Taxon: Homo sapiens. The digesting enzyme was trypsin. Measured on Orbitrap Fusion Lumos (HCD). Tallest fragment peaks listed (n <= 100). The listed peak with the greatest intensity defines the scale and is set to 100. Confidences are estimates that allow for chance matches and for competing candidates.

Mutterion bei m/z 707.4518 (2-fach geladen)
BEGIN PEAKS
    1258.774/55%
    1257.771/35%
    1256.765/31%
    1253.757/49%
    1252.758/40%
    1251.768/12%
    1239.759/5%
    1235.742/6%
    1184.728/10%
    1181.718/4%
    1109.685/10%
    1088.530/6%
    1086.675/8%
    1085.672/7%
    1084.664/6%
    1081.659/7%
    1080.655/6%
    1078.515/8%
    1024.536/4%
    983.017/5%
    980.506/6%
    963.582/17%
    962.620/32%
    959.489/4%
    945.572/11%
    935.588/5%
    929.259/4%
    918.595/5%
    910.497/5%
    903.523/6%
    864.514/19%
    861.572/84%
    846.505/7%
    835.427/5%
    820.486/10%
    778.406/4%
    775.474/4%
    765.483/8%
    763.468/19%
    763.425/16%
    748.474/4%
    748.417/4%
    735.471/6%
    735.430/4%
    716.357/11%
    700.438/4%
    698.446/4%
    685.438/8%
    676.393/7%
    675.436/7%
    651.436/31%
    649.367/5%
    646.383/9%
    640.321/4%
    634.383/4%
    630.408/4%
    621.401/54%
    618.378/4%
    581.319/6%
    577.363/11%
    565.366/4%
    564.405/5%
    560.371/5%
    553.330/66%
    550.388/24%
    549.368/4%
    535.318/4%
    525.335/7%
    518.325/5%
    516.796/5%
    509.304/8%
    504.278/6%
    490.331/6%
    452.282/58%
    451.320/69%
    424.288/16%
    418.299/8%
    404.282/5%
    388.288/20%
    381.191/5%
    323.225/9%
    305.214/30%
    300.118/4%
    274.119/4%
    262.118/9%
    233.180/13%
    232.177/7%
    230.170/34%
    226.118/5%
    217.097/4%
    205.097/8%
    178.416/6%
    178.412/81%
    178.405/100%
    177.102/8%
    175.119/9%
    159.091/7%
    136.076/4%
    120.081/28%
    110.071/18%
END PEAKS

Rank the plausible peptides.
(tmtpro)-FTPLTVK(tmtpro) 0.95

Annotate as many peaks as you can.
m/z 120.081: immonium F
m/z 305.214: intact tag
m/z 424.288: a1+
m/z 451.320: y1+
m/z 452.282: b1+
m/z 525.335: a2+
m/z 535.318: b2-H2O+
m/z 550.388: y2+
m/z 553.330: b2+
m/z 651.436: y3+
m/z 698.446: precursor-H2O++
m/z 735.471: a4+
m/z 763.468: b4+
m/z 846.505: b5-H2O+
m/z 861.572: y5+
m/z 864.514: b5+
m/z 935.588: a6+
m/z 945.572: b6-H2O+
m/z 962.620: y6+
m/z 963.582: b6+

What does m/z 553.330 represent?
Ion: b2+. m/z: 553.330. Corresponds to the first 2 residues (FT), charge 1+.

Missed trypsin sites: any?
No, none.

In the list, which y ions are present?
y1, y2, y3, y5 and y6.

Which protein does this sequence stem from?
Eukaryotic translation initiation factor 3 subunit F (EIF3F, O00303), residues 232 to 238.